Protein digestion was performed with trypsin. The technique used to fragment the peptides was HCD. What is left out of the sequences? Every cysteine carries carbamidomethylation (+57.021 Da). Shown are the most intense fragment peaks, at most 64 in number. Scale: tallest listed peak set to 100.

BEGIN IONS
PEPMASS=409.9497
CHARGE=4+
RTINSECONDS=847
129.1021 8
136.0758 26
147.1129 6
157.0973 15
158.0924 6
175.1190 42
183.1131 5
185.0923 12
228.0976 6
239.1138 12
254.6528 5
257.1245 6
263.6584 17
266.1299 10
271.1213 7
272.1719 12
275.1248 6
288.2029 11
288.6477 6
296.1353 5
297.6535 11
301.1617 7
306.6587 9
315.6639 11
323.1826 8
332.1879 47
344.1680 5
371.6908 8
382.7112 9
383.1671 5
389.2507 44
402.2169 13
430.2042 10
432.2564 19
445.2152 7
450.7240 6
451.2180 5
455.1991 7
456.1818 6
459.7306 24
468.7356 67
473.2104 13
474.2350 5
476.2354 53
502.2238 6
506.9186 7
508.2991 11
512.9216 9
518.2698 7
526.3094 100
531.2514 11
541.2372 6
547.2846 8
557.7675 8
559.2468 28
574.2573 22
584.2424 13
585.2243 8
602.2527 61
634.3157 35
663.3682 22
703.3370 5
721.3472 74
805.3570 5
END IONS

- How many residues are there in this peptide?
  Residues: 14.

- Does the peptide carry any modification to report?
  Yes. To be listed: carbamylation on the N-terminus.

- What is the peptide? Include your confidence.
  [Carbamyl]-GSREEVDGTHHTLR
Confidence in the match: 0.99

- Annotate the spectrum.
  158.0924 -> y1-NH3; 175.1190 -> y1; 239.1138 -> internal TH; 254.6528 -> y4-H2O++; 263.6584 -> y4++; 275.1248 -> internal HH; 288.2029 -> y2; 296.1353 -> internal GTH; 323.1826 -> y5-H2O++; 332.1879 -> y5++; 344.1680 -> b3; 382.7112 -> y6++; 389.2507 -> y3; 402.2169 -> y7-H2O++; 445.2152 -> a4; 455.1991 -> b4-H2O; 456.1818 -> b4-NH3; 459.7306 -> y8-H2O++; 468.7356 -> y8++; 473.2104 -> b4; 502.2238 -> internal SREE; 508.2991 -> y4-H2O; 512.9216 -> y13+++; 518.2698 -> y9++; 526.3094 -> y4; 574.2573 -> a5; 584.2424 -> b5-H2O; 585.2243 -> b5-NH3; 602.2527 -> b5; 663.3682 -> y5

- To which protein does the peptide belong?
  Caspase recruitment domain-containing protein 11 (CARD11, Q9BXL7), residues 853 to 866.

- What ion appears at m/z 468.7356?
  m/z: 468.7356 | Ion: y8++ | Description: the last 8 residues (DGTHHTLR), charge 2+

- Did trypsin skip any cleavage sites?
  1 missed: after R3.